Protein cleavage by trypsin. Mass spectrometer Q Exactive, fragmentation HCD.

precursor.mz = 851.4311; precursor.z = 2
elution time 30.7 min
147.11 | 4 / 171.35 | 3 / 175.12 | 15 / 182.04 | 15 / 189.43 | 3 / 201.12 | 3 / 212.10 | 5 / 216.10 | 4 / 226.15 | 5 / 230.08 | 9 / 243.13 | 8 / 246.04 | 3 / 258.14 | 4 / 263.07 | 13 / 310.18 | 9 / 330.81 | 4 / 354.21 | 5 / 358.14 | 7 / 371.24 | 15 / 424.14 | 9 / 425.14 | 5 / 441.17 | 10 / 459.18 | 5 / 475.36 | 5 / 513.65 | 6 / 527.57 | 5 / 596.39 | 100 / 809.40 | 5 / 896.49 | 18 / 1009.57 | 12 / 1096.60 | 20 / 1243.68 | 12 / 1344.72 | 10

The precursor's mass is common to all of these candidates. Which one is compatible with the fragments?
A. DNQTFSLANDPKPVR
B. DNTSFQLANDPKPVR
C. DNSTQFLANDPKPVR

Candidate A.

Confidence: 99%
Annotation: 175.12 -> y1; 201.12 -> int SL; 226.15 -> int PK; 230.08 -> b2; 354.21 -> y3-NH3; 358.14 -> b3; 371.24 -> y3; 441.17 -> b4-H2O; 459.18 -> b4; 596.39 -> y5; 896.49 -> y8; 1009.57 -> y9; 1096.60 -> y10; 1243.68 -> y11; 1344.72 -> y12